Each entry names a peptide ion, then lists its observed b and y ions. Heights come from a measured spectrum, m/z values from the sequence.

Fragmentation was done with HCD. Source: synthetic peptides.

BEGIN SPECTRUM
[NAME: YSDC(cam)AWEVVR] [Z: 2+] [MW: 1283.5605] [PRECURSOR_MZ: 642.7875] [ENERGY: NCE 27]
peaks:
175.119 / 20 "y(1)"
251.103 / 39 "b(2)"
274.187 / 20 "y(2)"
366.130 / 16 "b(3)"
373.256 / 24 "y(3)"
460.226 / 12 "y(7)^2"
502.298 / 53 "y(4)"
517.740 / 6 "y(8)^2"
526.160 / 8 "b(4)"
561.256 / 4 "y(9)^2"
597.197 / 11 "b(5)"
688.378 / 100 "y(5)"
759.415 / 75 "y(6)"
783.277 / 4 "b(6)"
912.319 / 3 "b(7)"
919.445 / 50 "y(7)"
1011.388 / 3 "b(8)"
1034.472 / 99 "y(8)"
1110.456 / 1 "b(9)"
1121.504 / 66 "y(9)"
END SPECTRUM

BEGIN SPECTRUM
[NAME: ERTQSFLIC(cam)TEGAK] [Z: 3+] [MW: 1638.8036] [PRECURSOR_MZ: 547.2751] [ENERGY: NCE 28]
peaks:
147.113 / 8 "y(1)"
218.150 / 2 "y(2)"
275.171 / 10 "y(3)"
286.151 / 1 "b(2)"
301.648 / 4 "b(5)^2"
333.150 / 11 "y(6)^2"
375.182 / 5 "b(6)^2"
387.199 / 2 "b(3)"
389.692 / 18 "y(7)^2"
404.214 / 7 "y(4)"
431.725 / 9 "b(7)^2"
446.234 / 4 "y(8)^2"
488.267 / 3 "b(8)^2"
505.262 / 25 "y(5)"
515.257 / 6 "b(4)"
519.768 / 1 "y(9)^2"
602.289 / 28 "b(5)"
665.292 / 100 "y(6)"
711.838 / 1 "b(12)^2"
749.358 / 64 "b(6)"
778.376 / 78 "y(7)"
862.442 / 60 "b(7)"
891.460 / 28 "y(8)"
975.526 / 8 "b(8)"
1038.529 / 2 "y(9)"
END SPECTRUM

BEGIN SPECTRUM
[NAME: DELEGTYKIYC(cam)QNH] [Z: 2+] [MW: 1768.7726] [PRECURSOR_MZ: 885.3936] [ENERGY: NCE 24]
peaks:
156.077 / 100 "y(1)"
245.077 / 43 "b(2)"
270.120 / 36 "y(2)"
358.161 / 36 "b(3)"
398.178 / 14 "y(3)"
487.203 / 15 "b(4)"
558.209 / 38 "y(4)"
642.296 / 65 "y(10)^2"
706.817 / 38 "y(11)^2"
721.272 / 49 "y(5)"
763.359 / 68 "y(12)^2"
807.859 / 8 "b(13)^2"
808.336 / 13 "b(7)"
827.880 / 31 "y(13)^2"
834.356 / 41 "y(6)"
962.451 / 32 "y(7)"
1049.515 / 36 "b(9)"
1125.515 / 24 "y(8)"
1212.578 / 20 "b(10)"
1283.584 / 25 "y(10)"
1412.626 / 12 "y(11)"
END SPECTRUM

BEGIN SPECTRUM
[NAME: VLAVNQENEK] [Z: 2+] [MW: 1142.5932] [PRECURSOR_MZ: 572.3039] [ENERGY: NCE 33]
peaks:
147.113 / 3 "y(1)"
213.160 / 59 "b(2)"
276.155 / 3 "y(2)"
284.197 / 29 "b(3)"
381.175 / 2 "y(6)^2"
383.265 / 1 "b(4)"
390.198 / 16 "y(3)"
430.709 / 2 "y(7)^2"
519.241 / 15 "y(4)"
522.770 / 1 "y(9)^2"
647.299 / 11 "y(5)"
761.342 / 58 "y(6)"
860.411 / 37 "y(7)"
931.448 / 100 "y(8)"
1044.532 / 13 "y(9)"
END SPECTRUM

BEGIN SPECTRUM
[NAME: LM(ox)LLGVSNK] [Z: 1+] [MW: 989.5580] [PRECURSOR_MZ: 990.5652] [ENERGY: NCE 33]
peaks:
261.127 / 91 "b(2)"
261.156 / 20 "y(2)"
348.188 / 75 "y(3)"
374.211 / 78 "b(3)"
447.256 / 35 "y(4)"
504.278 / 100 "y(5)"
544.316 / 19 "b(5)"
617.362 / 41 "y(6)"
730.446 / 25 "y(7)"
END SPECTRUM

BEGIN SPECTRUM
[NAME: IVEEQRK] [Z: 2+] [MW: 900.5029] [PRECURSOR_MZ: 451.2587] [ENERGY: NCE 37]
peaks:
147.113 / 14 "y(1)"
213.160 / 16 "b(2)"
303.214 / 4 "y(2)"
342.202 / 1 "b(3)"
345.182 / 6 "y(5)^2"
394.717 / 10 "y(6)^2"
431.272 / 29 "y(3)"
560.315 / 28 "y(4)"
689.358 / 100 "y(5)"
788.426 / 47 "y(6)"
END SPECTRUM

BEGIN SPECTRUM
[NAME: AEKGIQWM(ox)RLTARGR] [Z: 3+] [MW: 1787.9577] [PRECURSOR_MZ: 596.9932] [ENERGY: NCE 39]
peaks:
175.119 / 100 "y(1)"
201.087 / 48 "b(2)"
232.140 / 20 "y(2)"
337.209 / 5 "y(6)^2"
386.203 / 32 "b(4)"
415.259 / 12 "y(7)^2"
499.287 / 9 "b(5)"
560.326 / 10 "y(5)"
645.846 / 8 "y(10)^2"
673.410 / 10 "y(6)"
730.899 / 34 "y(12)^2"
794.946 / 10 "y(13)^2"
END SPECTRUM

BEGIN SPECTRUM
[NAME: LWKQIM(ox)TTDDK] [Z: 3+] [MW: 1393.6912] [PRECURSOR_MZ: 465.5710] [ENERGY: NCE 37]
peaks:
147.113 / 42 "y(1)"
262.140 / 100 "y(2)"
300.171 / 11 "b(2)"
377.167 / 25 "y(3)"
478.214 / 28 "y(4)"
548.271 / 11 "y(9)^2"
556.324 / 12 "b(4)"
579.262 / 36 "y(5)"
726.297 / 19 "y(6)"
839.382 / 16 "y(7)"
967.440 / 14 "y(8)"
1095.535 / 2 "y(9)"
END SPECTRUM

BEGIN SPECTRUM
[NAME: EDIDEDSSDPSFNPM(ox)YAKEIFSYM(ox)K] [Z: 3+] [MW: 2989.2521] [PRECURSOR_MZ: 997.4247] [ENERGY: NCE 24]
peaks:
147.113 / 3 "y(1)"
245.077 / 67 "b(2)"
294.148 / 10 "y(2)"
358.161 / 22 "b(3)"
457.212 / 5 "y(3)"
473.188 / 20 "b(4)"
544.244 / 8 "y(4)"
602.230 / 14 "b(5)"
648.321 / 2 "y(10)^2"
691.312 / 8 "y(5)"
717.257 / 11 "b(6)"
770.365 / 20 "y(12)^2"
804.289 / 5 "b(7)"
827.386 / 15 "y(13)^2"
900.920 / 4 "y(14)^2"
933.439 / 6 "y(7)"
944.436 / 3 "y(15)^2"
992.963 / 100 "y(16)^2"
1006.348 / 14 "b(9)"
1050.476 / 17 "y(17)^2"
1061.534 / 3 "y(8)"
1093.992 / 15 "y(18)^2"
1132.571 / 3 "y(9)"
1137.508 / 25 "y(19)^2"
1195.022 / 23 "y(20)^2"
1259.543 / 10 "y(21)^2"
1295.634 / 4 "y(10)"
1317.057 / 14 "y(22)^2"
1539.722 / 5 "y(12)"
END SPECTRUM